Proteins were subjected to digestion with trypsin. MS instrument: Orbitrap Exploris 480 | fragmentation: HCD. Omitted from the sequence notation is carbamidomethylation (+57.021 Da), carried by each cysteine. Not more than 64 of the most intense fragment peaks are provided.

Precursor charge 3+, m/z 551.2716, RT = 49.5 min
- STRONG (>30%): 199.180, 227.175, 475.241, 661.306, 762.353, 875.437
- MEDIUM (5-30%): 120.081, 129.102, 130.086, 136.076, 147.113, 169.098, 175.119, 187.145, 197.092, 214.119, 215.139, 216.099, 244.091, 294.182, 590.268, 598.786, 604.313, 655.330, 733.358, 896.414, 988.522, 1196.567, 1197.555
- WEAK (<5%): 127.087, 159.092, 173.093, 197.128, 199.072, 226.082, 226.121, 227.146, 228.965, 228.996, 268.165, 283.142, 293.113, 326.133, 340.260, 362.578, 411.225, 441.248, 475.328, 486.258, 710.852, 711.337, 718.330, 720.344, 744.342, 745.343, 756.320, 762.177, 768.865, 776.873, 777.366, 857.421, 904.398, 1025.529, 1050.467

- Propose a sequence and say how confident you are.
  VNELGDKYEYFFK
P(correct): 0.99

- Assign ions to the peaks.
  imm. F	120.081
y1-18	129.102
y9-17(2+)	590.268
y1	147.113
y2	294.182
imm. Y	136.076
y6	896.414
y9	1196.567
y1-17	130.086
b2	214.119
y10(2+)	655.330
y9(2+)	598.786
b2-17	197.092
y4	604.313
y5	733.358
b3-17	326.133
y3	441.248
y11-17(2+)	711.337
b12-18(2+)	744.342
y12(2+)	776.873
y11-18(2+)	710.852
Probable co-eluting peptide: LLITADGGWR [z=2] - y1 175.119, b2 227.175, b3 340.260, y4 475.241, y6 661.306, y7 762.353, y8 875.437, y9 988.522